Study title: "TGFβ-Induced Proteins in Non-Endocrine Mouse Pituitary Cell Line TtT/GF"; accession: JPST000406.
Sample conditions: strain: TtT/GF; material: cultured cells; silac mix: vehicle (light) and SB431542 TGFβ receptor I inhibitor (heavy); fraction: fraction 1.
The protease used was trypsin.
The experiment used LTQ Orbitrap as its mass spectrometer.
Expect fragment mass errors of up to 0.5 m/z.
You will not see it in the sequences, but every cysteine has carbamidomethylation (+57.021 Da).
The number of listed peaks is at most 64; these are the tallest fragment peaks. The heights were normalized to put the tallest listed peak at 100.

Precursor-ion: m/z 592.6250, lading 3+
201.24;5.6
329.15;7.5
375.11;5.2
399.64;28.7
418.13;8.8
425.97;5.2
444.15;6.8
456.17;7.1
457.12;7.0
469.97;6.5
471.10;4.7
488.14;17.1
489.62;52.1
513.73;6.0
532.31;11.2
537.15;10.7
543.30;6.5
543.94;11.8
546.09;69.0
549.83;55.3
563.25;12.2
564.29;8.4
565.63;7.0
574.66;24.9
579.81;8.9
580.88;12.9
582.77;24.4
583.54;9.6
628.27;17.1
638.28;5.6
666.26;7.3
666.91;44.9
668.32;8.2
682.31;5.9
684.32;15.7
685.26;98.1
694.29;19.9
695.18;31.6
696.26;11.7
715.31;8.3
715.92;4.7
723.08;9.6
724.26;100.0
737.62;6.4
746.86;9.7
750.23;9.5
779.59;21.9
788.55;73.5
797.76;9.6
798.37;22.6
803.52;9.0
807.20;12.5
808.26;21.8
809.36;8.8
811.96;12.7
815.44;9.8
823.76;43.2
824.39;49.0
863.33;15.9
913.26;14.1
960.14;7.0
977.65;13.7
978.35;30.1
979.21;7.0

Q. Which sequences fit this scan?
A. GAAEDGDK[+6.0201]LDIGNTEMK[+6.0201] (very high)

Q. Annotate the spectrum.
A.
329.15 → b4
399.64 → y7++
444.15 → b5
489.62 → b10++
513.73 → y9++
537.15 → b11-H2O++
546.09 → b11++
549.83 → y15+++
574.66 → b12++
580.88 → y10++
628.27 → y5
638.28 → y11++
666.91 → y12++
682.31 → b14++
685.26 → y6
715.31 → y13-H2O++
724.26 → y13++
746.86 → b15++
750.23 → b8
788.55 → y14++
798.37 → y7
803.52 → b16-H2O++
815.44 → y15-H2O++
824.39 → y15++
863.33 → b9
913.26 → y8
978.35 → b10
979.21 → b10 M+1

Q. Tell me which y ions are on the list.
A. y5, y6, y7, y8, y9, y10, y11, y12, y13, y14 and y15.

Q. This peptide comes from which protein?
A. B-cell receptor-associated protein 31 (Bcap31, Q61335), residues 160 to 176.

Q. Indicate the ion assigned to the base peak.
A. For m/z 724.26, the assignment is y13++: the last 13 residues (DGDKLDIGNTEMK), charge 2+.

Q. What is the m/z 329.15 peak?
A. At m/z 329.15 the ion is b4, which denotes the first 4 residues (GAAE), charge 1+.